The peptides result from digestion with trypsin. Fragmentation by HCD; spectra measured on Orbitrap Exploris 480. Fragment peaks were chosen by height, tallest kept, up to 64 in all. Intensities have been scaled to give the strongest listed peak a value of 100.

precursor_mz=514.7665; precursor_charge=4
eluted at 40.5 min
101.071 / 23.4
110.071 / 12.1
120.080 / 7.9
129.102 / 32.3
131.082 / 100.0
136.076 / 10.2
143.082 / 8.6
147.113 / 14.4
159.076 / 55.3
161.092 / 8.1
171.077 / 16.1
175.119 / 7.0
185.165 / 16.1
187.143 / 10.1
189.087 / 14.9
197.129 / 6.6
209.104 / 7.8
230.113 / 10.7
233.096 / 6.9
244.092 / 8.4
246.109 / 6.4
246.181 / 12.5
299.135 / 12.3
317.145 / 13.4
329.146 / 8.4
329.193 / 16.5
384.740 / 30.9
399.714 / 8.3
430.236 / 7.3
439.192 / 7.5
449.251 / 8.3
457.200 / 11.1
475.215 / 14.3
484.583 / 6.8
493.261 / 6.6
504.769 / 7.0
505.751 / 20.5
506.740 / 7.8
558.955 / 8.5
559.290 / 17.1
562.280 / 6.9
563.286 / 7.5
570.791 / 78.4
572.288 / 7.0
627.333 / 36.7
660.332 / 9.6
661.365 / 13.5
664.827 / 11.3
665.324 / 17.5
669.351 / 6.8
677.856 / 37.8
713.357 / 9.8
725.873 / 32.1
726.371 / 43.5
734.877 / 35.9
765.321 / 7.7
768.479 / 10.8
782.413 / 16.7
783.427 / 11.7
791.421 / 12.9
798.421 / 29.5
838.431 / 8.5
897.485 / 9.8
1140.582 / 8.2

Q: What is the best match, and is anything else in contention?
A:
1) SASTQINTIDQVHEQTRK (0.99)

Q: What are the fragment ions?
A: {"imm(Q)": 101.071, "imm(H)": 110.071, "y1-H2O": 129.102, "a2": 131.082, "y1": 147.113, "b2": 159.076, "ST-CO internal": 161.092, "ST-H2O internal": 171.077, "ST internal": 189.087, "TQ internal": 230.113, "DQ internal": 244.092, "b3": 246.109, "STQ-H2O internal": 299.135, "STQ internal": 317.145, "b4-H2O": 329.146, "y6++": 399.714, "y7++": 449.251, "b5-H2O": 457.200, "b5": 475.215, "y8-NH3++": 504.769, "y9-NH3++": 562.280, "y9++": 570.791, "y10++": 627.333, "y5": 661.365, "y11-NH3++": 669.351, "y11++": 677.856, "y12-H2O++": 725.873, "y12-NH3++": 726.371, "y12++": 734.877, "y13-H2O++": 782.413, "y13++": 791.421, "y6": 798.421, "y7": 897.485, "y9": 1140.582}

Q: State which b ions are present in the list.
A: b2, b3 and b5.